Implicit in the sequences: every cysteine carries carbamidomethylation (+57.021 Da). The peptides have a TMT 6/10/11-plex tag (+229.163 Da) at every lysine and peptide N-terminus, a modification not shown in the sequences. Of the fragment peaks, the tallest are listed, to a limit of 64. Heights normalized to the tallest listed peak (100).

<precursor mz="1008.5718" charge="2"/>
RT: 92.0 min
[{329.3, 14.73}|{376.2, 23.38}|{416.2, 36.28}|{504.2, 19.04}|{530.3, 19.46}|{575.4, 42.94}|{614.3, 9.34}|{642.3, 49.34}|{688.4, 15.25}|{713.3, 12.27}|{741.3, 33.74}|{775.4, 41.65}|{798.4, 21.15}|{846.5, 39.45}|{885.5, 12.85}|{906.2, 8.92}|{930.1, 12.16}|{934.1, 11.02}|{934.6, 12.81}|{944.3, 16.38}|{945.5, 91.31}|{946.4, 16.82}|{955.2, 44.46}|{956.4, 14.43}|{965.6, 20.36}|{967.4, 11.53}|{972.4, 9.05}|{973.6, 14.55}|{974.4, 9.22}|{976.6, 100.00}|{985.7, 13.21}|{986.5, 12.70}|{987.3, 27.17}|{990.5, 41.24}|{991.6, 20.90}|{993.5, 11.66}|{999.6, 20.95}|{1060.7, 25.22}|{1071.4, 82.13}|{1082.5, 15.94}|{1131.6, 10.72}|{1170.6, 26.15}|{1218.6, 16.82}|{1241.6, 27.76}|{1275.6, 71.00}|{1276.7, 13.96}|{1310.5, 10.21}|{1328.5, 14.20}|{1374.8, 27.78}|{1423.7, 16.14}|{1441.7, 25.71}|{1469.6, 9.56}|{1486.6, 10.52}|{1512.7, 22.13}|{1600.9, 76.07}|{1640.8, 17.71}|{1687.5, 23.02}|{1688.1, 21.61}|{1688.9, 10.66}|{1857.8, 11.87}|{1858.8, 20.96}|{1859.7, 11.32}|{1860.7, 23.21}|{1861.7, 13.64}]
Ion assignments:
945.5	y7
1071.4	b9
1600.9	y14
1275.6	y11
642.3	b4
575.4	y3
775.4	y5
846.5	y6
416.2	b2
741.3	b5
1374.8	y12
1241.6	b11
1170.6	b10
1441.7	b13
1060.7	y8
376.2	y1
1512.7	b14
1688.1	y15
798.4	b6
999.6	precursor-H2O^2+
504.2	y2
1640.8	b15
946.4	y7 13C
1218.6	y10
1423.7	b13-H2O
688.4	y4
329.3	b1
1328.5	b12
1276.7	y11 13C
885.5	b7
713.3	a5
1131.6	y9
1688.9	y15 13C
1310.5	b12-H2O
614.3	a4
Candidates, best first:
1. VSPEVGSADVASIAQK: 99%
Mods: only the fixed ones
Calculated monoisotopic mass: 2015.1305 Da
Error: -0.7 ppm
Explained intensity: 64%
Species: Mus musculus

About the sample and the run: The sample material stems from Mus musculus. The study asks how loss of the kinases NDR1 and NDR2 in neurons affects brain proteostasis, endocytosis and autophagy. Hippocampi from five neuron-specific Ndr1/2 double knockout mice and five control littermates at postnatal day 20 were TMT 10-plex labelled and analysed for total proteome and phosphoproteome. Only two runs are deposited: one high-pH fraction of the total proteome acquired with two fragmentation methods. Recorded for this sample: strain: C57BL/6J background; material: hippocampus; time: postnatal day 20; extract: total proteome (phospho-enrichment flow-through), high-pH reversed-phase fraction; tmt mix: 5 control and 5 Ndr1/2 double knockout hippocampi; fraction: high-pH fraction 4. The sample was digested using trypsin. Fragmentation by CID; spectra measured on Orbitrap Eclipse. Fragment tolerance: 0.5 m/z.